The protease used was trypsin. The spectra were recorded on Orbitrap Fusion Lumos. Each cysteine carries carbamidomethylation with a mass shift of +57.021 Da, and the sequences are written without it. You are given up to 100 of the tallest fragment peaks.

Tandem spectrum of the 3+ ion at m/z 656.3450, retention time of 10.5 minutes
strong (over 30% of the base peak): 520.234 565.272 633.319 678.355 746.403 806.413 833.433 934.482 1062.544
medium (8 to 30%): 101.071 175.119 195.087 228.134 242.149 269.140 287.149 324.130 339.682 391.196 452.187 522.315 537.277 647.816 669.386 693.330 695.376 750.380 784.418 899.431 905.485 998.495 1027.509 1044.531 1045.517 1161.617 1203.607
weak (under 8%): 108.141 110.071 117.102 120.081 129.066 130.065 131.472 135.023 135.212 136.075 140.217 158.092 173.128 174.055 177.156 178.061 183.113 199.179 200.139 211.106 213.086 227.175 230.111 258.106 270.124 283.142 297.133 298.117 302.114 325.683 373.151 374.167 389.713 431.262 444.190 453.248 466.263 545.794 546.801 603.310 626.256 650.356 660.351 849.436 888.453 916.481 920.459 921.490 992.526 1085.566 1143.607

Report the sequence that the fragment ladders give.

For the precursor at m/z 656.3450 in charge state 3+, the neutral mass is 1966.013 Da.

We read the y series from the C-terminus, starting from water plus a proton (19.018):
y1 175.119: +156.101 = R
y3 391.196: +216.077 = possibly D + T, or E + S (order not shown)
y4 520.234: +129.038 = E
y5 633.319: +113.085 = L/I
y6 746.403: +113.084 = L/I
y7 833.433: +87.030 = S
y8 934.482: +101.049 = T
y9 1062.544: +128.062 = Q
y10 1161.617: +99.073 = V
Step from the last y ion to MH+: 805.40 = a gap of unknown composition

Stepping through the b ions from the N-terminus, beginning from a proton (1.007):
b2 195.087: +194.080 = possibly G + H (order not shown)
b3 324.130: +129.043 = E
b4 452.187: +128.057 = Q
b5 565.272: +113.085 = L/I
b6 678.355: +113.083 = L/I
b7 806.413: +128.058 = Q
b8 905.485: +99.072 = V

Partial sequence: <gap 194.080>EQLLQVQTSLLE<gap 216.077>R. Mass does not tell L from I, so L stands for either.

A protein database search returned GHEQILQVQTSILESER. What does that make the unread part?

194.080 Da is GH, whose residues add up to 194.080.
216.077 Da is SE, whose residues add up to 216.075.
The whole peptide comes to 1966.012 Da, against 1966.013 measured.

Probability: 99%
Explained peaks: 101.071: imm(Q), 110.071: imm(H), 158.092: y1-NH3, 175.119: y1, 195.087: b2, 199.179: internal-IL-CO, 200.139: internal-QV-CO, 227.175: internal-IL, 228.134: internal-QV, 230.111: internal-QT, 242.149: internal-QI, 258.106: internal-EQ, 283.142: b5²⁺, 324.130: b3, 339.682: b6²⁺, 374.167: y3-NH3, 391.196: y3, 452.187: b4, 453.248: b8²⁺, 520.234: y4, 537.277: a5, 565.272: b5, 633.319: y5, 660.351: b6-H2O, 678.355: b6, 746.403: y6, 806.413: b7, 833.433: y7, 888.453: b8-NH3, 905.485: b8, 916.481: y8-H2O, 934.482: y8, 1044.531: y9-H2O, 1045.517: y9-NH3, 1062.544: y9, 1143.607: y10-H2O, 1161.617: y10, 1203.607: b11-H2O